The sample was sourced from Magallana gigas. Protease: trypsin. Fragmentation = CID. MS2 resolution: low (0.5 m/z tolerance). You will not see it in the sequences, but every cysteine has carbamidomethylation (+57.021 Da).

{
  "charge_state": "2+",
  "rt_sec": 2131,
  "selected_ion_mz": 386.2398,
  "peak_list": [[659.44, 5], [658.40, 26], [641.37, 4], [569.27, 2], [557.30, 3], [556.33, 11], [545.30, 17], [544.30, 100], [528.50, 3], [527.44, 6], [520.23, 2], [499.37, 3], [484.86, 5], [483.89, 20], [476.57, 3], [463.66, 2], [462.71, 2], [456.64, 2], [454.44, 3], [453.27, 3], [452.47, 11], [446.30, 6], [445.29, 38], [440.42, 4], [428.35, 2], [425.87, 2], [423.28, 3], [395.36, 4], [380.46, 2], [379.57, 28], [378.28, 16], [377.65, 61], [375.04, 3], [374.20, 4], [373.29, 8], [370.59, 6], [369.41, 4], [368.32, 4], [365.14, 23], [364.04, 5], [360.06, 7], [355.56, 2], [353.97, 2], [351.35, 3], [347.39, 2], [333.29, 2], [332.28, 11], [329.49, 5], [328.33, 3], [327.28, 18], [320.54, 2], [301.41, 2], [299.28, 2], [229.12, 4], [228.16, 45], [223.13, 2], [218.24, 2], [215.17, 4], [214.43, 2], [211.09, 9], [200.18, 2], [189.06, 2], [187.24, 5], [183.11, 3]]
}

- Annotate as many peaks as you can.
  211.09 -> b2-NH3, 228.16 -> b2, 327.28 -> b3, 332.28 -> y3, 377.65 -> precursor-H2O²⁺, 423.28 -> b4-NH3, 440.42 -> b4, 445.29 -> y4, 446.30 -> y4 isotope, 544.30 -> y5, 545.30 -> y5 isotope, 641.37 -> y6-NH3, 658.40 -> y6, 659.44 -> y6 isotope

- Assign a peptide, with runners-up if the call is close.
  INVLNAK
Assignment confidence: 99%
Lower-ranked matches: -

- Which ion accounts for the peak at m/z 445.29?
  The m/z 445.29 peak is y4, meaning the last 4 residues (LNAK), charge 1+.

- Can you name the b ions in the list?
  b2, b3 and b4.